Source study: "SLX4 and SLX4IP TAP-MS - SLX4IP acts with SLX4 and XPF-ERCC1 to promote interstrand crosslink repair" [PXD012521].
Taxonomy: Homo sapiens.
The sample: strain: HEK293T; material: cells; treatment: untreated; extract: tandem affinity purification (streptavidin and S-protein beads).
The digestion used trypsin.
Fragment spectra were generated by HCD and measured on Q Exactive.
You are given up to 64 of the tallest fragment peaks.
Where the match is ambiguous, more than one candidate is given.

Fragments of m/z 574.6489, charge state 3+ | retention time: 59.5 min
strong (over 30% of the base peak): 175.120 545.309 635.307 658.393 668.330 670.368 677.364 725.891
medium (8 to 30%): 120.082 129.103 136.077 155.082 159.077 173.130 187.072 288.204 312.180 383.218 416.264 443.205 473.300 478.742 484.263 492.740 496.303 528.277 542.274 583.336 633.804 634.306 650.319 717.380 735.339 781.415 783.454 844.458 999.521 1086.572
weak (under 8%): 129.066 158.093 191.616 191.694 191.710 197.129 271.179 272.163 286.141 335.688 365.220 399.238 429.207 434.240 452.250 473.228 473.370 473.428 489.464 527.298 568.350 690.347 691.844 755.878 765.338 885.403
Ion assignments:
| m/z | ion |
|---|---|
| 175.120 | y1+ |
| 312.180 | y2+ |
| 383.218 | y3+ |
| 496.303 | y4+ |
| 583.336 | y5+ |
| 670.368 | y6+ |
| 335.688 | y6++ |
| 783.454 | y7+ |
| 999.521 | y9+ |
| 1086.572 | y10+ |
| 677.364 | y13++ |
| 725.891 | y14++ |
| 484.263 | y14+++ |
| 159.077 | b2+ |
| 272.163 | b3+ |
| 158.093 | y1-NH3+ |
| 717.380 | y14-NH3++ |
| 155.082 | internal PG |
| 365.220 | internal GLPP |
Best match: TGLPPGLSSELSSLAHR (99%)
PTMs: none
Elemental formula: C74H124N22O25
Cleavages seen: 12 of 16
Taxon: Homo sapiens
Peptide ends: one end was not made by the enzyme
Order not shown by the fragments: T1-G2, P5-L7, S9-E10